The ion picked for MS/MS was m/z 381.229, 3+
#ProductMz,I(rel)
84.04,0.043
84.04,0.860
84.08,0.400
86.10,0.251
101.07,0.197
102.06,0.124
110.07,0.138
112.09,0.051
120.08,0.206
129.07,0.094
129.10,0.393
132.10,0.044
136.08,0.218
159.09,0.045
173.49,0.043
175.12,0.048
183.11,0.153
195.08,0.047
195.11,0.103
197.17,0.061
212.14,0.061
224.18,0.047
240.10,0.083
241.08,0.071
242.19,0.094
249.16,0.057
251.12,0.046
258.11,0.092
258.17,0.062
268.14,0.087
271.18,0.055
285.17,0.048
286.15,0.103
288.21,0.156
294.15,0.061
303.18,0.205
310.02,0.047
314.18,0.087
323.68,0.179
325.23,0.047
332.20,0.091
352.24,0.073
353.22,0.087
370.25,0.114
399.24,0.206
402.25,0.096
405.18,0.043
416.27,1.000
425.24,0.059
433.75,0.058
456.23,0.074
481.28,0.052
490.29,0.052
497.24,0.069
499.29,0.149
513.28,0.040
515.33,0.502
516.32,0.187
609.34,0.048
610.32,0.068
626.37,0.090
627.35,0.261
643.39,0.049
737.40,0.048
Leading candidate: KIQEQVQRL, confident
Modified residues: none
Taxon: Homo sapiens
Observed mass: 1140.665 Da
Assignments: imm(E-H2O) at 84.04, imm(K-NH3) at 84.08, imm(L/I) at 86.10, imm(Q) at 101.07, imm(E) at 102.06, imm(R-NH3) at 112.09, y1 at 132.10, b2-H2O at 224.18, QE-H2O internal at 240.10, b2 at 242.19, QE internal at 258.11, y4++ at 258.17, y2-NH3 at 271.18, QR internal at 285.17, y2 at 288.21, b5++ at 314.18, b3-H2O at 352.24, b3-NH3 at 353.22, b3 at 370.25, y3-NH3 at 399.24, y3 at 416.27, b4-H2O at 481.28, b4 at 499.29, y4 at 515.33, b5-H2O at 609.34, b5-NH3 at 610.32, y5-NH3 at 626.37, b5 at 627.35, y5 at 643.39

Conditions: Taxon: Homo sapiens. HLA-I complexes from SK-N-MC/HLA-A*02:01 cells were immunoprecipitated (bb7.2 then w6/32) and acid-eluted. Peptides were fractionated on monolithic C18 RP-HPLC into pools, then analysed label-free on an Orbitrap Fusion. Sample details: run type: fraction series; strain: SK-N-MC expressing HLA-A*02:01; material: cells; health: Ewing sarcoma; treatment: interferon gamma; dose: 100 IU/mL; time: 24 h; extract: HLA class I peptides (bb7.2 immunoprecipitation); fraction: 3. Digestion protocol: none (no protease). Recorded with HCD fragmentation (instrument: Orbitrap Fusion).